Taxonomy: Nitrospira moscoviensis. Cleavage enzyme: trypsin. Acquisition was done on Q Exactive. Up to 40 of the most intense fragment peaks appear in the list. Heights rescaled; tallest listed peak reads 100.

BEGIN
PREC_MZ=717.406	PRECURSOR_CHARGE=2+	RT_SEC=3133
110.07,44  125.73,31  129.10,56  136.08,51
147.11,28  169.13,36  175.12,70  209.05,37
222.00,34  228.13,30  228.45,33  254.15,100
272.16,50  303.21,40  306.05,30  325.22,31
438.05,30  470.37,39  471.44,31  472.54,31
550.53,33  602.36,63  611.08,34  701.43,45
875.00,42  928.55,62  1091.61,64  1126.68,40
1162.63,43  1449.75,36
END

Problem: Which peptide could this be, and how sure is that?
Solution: GTLAYNLVLGEKR
Confidence in the match: high, 99%
Close rivals: n/a

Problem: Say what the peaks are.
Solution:
  136.08 imm(Y)
  175.12 y1
  228.13 int. NL
  254.15 b3-H2O
  272.16 b3
  303.21 y2
  602.36 y5
  701.43 y6

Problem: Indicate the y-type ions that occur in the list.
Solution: y1, y2, y5 and y6.

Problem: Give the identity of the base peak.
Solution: The m/z 254.15 peak is b3-H2O, meaning the first 3 residues (GTL), charge 1+ after loss of water.

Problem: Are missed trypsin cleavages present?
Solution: 1 left uncut: after K12.

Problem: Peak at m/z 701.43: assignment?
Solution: m/z 701.43 is labelled y6, which refers to the last 6 residues (VLGEKR), charge 1+.